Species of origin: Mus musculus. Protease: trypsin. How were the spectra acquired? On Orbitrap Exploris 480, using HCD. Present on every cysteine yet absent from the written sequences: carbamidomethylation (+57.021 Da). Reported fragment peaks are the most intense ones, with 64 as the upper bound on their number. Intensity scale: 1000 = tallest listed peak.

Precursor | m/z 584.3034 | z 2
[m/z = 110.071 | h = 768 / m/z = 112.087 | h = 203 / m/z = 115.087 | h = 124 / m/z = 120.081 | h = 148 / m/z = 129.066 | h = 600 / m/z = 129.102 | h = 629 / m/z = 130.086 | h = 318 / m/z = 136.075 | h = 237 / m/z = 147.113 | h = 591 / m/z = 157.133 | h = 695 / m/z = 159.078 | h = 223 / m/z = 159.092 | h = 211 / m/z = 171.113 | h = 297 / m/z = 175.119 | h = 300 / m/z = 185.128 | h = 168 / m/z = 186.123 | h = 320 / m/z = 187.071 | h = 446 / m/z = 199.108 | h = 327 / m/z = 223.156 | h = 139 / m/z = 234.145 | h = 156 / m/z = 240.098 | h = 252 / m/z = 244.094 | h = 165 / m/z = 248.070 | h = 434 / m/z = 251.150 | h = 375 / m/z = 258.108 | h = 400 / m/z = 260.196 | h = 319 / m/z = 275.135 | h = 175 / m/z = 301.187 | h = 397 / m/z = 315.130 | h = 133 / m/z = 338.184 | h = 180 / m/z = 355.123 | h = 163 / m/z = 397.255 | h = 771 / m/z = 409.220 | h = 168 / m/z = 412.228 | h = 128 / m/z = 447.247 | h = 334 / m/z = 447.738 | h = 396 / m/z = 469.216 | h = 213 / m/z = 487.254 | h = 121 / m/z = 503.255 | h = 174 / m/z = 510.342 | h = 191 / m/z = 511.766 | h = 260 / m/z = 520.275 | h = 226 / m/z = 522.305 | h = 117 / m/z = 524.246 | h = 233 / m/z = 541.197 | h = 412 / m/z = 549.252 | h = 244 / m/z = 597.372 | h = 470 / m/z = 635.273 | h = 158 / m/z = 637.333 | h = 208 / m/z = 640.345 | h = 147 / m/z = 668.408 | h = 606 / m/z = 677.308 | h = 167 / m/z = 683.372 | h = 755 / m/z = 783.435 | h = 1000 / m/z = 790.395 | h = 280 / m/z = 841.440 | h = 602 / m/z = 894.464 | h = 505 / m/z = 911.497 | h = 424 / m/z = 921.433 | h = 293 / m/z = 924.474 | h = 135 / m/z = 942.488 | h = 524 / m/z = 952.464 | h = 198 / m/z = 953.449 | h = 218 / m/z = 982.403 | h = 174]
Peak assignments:
mz,ion
147.11,y1+
301.19,y3+
487.25,y5+
683.37,y7+
841.44,y9+
942.49,y10+
520.28,y11++
129.07,b2+
129.10,y1-H2O+
130.09,y1-NH3+
924.47,y10-H2O+
511.77,y11-NH3++
244.09,ADG internal
Candidate sequences:
* GAPTGTPVADGPK (almost certain, 99%)
PTMs: none
Elemental formula: C50H82N14O18
Matched intensity: 26%
Cleavages seen: 7 of 12
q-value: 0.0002
Organism: Mus musculus
Order taken from the database: G1-A2, G5-T6, P7-V8, A9-D10, G11-P12
Another precursor seems to contribute: SCMLQADSEK (2+, m/z 584.75): b2+ 248.07, y5+ 549.25, y6+ 677.31, y7+ 790.40, y8+ 921.43